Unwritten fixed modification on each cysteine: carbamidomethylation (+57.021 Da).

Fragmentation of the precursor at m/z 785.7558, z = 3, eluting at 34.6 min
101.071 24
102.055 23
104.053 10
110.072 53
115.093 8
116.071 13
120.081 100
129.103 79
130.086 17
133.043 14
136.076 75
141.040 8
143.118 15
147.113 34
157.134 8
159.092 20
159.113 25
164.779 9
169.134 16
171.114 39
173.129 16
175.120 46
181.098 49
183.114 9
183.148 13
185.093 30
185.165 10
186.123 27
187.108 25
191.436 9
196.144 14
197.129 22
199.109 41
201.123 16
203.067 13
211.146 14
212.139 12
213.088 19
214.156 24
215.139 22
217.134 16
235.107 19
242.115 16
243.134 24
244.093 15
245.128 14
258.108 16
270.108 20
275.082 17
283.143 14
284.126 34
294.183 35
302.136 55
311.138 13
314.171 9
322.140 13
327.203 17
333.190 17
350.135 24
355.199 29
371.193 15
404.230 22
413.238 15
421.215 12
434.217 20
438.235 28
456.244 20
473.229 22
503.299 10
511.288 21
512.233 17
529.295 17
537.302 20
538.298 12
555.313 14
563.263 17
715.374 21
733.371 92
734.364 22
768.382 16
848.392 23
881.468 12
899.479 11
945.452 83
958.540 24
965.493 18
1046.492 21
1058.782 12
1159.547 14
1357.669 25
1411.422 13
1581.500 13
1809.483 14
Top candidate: ETGKLEQLVPTLTPDGLEQMR
Certainty: 99%
Modified residues: none
Calculated mass: 2354.2152 Da
Precursor mass error: +12.9 ppm
Share of listed intensity explained: 26%
Neutral mass: 2354.246 Da
Order taken from the database: E1-L5, E6-L8, P10-L12, G16-L17, Q19-M20
Ion assignments: y6 = 733.37; y8 = 945.45; y1 = 175.12; y12 = 1357.67; immonium Q = 101.07; a1 = 102.06; y7 = 848.39; y8²⁺ = 473.23; b5-H2O = 511.29; y9 = 1046.49; y3 = 434.22; b3-H2O = 270.11; b2-H2O = 213.09; y4 = 563.26; b5 = 529.30; int PDGLE = 512.23; b7-H2O = 768.38; int LEQ = 371.19; int PTLT = 413.24; b8-H2O = 881.47; b8 = 899.48; immonium M = 104.05

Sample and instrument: The study covers Rattus norvegicus and Clonorchis sinensis. Recorded for this sample: time: adult stage. The peptides come from proteins digested with trypsin. Source instrument: LTQ Orbitrap Elite.